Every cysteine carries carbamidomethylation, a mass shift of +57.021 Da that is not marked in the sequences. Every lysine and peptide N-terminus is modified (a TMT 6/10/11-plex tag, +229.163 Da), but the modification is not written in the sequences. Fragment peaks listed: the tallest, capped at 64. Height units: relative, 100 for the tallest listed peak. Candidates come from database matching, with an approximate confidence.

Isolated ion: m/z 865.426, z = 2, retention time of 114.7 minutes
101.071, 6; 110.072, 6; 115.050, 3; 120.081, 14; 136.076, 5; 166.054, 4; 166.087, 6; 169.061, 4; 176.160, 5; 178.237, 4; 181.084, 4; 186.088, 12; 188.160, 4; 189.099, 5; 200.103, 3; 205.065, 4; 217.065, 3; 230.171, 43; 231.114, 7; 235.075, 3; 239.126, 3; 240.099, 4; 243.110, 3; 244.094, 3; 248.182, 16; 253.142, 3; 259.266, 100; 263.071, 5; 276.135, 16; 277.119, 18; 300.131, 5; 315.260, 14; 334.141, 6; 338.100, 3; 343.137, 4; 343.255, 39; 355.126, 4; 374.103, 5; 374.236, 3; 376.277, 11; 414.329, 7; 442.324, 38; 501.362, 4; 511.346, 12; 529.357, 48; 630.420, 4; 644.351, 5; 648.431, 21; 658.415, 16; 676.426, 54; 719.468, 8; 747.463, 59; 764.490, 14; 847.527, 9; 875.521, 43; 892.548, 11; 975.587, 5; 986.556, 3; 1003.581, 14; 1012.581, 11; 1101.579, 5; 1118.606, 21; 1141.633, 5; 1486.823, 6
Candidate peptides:
1. LVSFAEQNM(+15.99)GGGQF, 0.95
Modifications: oxidation on M9
Monoisotopic mass: 1728.8344 Da
Matched intensity: 58%
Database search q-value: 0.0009
Protein's organism: Bacillus subtilis
Observed mass: 1728.837 Da
Residues whose order the peaks leave open: E6-N8, M9-Q13
Matched peaks: y1 (166.087); b1 (343.255); b2 (442.324); b3 (529.357); b4 (676.426); b5 (747.463); b8 (1118.606); y2-H2O (276.135); y2-NH3 (277.119); y3-NH3 (334.141); b3-H2O (511.346); b4-H2O (658.415); b7-H2O (986.556); b8-NH3 (1101.579); a1 (315.260); a2 (414.329); a3 (501.362); a4 (648.431); a5 (719.468); int. GG (115.050); int. GQ (186.088); int. M(+15.99)G (205.065); int. QN (243.110); int. GGGQ (300.131); Q immonium (101.071); F immonium (120.081); intact tag (230.171)

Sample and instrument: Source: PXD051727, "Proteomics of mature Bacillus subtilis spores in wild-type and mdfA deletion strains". The analysed material came from Bacillus subtilis PY79. Experimental condition: strain: PY79; material: mature spores; extract: high pH reversed-phase peptide fraction; fraction: 4. Peptides were generated by digestion with trypsin. What were the spectra measured on? Orbitrap Fusion.